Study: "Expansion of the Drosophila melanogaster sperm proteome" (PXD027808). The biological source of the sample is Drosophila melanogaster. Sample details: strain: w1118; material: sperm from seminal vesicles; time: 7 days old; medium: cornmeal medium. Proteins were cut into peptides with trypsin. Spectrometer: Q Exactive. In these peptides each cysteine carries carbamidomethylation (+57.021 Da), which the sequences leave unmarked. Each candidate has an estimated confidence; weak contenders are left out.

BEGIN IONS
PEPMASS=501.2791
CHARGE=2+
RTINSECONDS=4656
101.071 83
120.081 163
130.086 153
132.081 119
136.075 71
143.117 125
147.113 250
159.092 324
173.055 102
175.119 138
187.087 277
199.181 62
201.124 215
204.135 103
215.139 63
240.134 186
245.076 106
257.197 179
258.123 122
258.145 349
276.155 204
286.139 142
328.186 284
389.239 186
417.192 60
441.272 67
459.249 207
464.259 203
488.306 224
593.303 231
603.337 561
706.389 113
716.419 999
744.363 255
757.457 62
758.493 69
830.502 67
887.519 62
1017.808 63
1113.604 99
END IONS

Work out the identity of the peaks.
y1 +K at 147.113, y2 +E at 276.155, y3 +L at 389.239, y4 +V at 488.306, y5 +D at 603.337, y6 +I at 716.419, b2 +DG at 173.055, b3 +I at 286.139, y1-NH3 at 130.086, a3 at 258.145, int. IDV at 328.186, int. IIDV at 441.272

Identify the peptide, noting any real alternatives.
1. DGIIDVLEK, probability 99%

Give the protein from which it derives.
Aconitate hydratase, mitochondrial (mAcon2, Q8T4D6), residues 428 to 436.